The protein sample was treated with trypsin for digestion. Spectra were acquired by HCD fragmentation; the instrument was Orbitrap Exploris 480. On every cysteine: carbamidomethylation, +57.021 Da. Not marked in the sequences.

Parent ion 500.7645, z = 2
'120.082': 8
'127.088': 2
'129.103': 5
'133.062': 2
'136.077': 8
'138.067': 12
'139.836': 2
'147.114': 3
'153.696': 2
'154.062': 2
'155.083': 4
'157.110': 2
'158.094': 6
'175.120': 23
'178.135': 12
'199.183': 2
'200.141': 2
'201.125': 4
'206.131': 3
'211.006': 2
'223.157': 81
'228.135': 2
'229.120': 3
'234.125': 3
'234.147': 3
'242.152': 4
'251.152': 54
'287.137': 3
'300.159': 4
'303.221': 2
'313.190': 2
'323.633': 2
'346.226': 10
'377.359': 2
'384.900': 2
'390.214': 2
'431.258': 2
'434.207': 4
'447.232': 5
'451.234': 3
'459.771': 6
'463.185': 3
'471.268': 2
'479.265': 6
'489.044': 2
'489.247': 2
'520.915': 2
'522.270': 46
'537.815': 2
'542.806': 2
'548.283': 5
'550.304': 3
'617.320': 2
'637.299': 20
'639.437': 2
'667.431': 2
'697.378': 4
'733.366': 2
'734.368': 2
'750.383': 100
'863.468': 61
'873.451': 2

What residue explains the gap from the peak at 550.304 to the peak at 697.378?
A gap of 147.074 fits phenylalanine (F), residue mass 147.068.

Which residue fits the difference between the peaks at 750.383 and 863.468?
Here the gap is 113.085, a match for leucine or isoleucine (L/I) with its residue mass of 113.084.

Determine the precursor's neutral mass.
A neutral mass of 999.514 Da follows from (m/z − 1.00728) × 2.

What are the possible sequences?
HLLDAFER
Confidence: very strong, 99%

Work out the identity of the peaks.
{"120.082": "immonium F", "157.110": "y1-H2O", "158.094": "y1-NH3", "175.120": "y1", "201.125": "LD-CO internal", "223.157": "a2", "229.120": "LD internal", "251.152": "b2", "287.137": "y2-NH3", "300.159": "LDA internal", "346.226": "b3-H2O", "434.207": "y3-NH3", "451.234": "y3", "463.185": "DAFE internal", "479.265": "b4", "522.270": "y4", "550.304": "b5", "637.299": "y5", "697.378": "b6", "750.383": "y6", "863.468": "y7"}

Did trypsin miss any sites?
Missed cleavages: none.

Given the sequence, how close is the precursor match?
The calculated m/z comes out at 500.7642, for an error of +0.7 ppm.